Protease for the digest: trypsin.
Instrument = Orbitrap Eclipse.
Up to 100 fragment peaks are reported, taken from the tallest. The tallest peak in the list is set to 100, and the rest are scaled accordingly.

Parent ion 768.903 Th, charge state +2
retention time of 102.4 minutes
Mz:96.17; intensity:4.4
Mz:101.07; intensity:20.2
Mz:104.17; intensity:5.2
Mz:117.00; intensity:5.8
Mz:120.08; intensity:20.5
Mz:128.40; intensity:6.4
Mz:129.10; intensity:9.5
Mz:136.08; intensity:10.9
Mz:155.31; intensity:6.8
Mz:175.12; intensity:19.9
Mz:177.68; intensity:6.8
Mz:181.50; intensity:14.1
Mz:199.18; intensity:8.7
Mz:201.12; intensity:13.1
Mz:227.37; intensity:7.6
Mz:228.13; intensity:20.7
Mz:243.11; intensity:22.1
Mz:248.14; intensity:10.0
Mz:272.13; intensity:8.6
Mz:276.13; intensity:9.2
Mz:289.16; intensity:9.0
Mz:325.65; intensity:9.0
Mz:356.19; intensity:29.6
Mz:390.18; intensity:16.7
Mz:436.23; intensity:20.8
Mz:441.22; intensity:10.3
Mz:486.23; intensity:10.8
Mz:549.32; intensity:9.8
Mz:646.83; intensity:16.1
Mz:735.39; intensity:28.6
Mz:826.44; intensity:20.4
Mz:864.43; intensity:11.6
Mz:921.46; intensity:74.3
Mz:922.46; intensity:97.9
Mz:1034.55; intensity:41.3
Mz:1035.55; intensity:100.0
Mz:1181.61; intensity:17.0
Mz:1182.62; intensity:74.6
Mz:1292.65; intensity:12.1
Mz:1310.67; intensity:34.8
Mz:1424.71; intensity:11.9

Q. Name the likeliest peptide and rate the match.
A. INQFLGEWLFNR [0.99]

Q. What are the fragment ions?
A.
* 175.12 = y1
* 289.16 = y2
* 436.23 = y3
* 549.32 = y4
* 735.39 = y5
* 864.43 = y6
* 921.46 = y7
* 1034.55 = y8
* 1181.61 = y9
* 228.13 = b2
* 356.19 = b3
* 272.13 = y2-NH3
* 1292.65 = y10-NH3
* 646.83 = y10-NH3++
* 486.23 = b4-NH3
* 390.18 = int(NQF)
* 101.07 = Q immonium
* 120.08 = F immonium